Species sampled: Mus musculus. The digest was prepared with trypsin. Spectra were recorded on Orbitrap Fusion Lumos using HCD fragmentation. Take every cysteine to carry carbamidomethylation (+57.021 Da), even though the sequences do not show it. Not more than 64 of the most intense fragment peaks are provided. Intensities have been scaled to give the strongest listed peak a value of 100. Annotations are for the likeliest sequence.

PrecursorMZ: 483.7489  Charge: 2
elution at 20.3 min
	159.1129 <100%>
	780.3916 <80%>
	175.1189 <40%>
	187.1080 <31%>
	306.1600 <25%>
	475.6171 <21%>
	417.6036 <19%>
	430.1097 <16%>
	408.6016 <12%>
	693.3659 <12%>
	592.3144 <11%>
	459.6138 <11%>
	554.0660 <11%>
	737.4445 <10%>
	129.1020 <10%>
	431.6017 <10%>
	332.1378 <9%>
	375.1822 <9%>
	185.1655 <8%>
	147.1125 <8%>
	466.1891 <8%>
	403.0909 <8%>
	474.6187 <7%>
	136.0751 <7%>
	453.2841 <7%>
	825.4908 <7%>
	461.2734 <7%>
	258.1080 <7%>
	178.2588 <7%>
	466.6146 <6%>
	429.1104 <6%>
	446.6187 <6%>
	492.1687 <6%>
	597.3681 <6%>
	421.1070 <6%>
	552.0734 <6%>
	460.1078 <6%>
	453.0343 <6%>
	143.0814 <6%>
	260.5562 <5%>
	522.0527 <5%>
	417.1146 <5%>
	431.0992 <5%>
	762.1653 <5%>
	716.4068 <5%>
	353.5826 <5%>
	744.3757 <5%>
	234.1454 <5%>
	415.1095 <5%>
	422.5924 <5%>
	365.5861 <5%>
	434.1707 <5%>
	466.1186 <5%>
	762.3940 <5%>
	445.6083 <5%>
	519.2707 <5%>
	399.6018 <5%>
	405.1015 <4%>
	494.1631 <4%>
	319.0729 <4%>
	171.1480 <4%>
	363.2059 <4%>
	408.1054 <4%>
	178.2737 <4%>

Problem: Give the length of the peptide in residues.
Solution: It contains 9 residues.

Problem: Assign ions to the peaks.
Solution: 159.1129 is a2 | 780.3916 is y7 | 187.1080 is b2 | 693.3659 is y6 | 592.3144 is y5 | 129.1020 is y1-H2O | 375.1822 is b4 | 147.1125 is y1 | 461.2734 is y4 | 234.1454 is y2 | 434.1707 is int STMN

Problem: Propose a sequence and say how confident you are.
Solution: SVSTMNLSK
Probability: 99%
Other possibilities: none

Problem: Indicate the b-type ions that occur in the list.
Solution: b2 and b4.

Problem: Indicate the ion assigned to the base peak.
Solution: The ion a2 accounts for m/z 159.1129: the first 2 residues (SV), charge 1+, minus CO.

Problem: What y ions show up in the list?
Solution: y1, y2, y4, y5, y6 and y7.

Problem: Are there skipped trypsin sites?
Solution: No, none.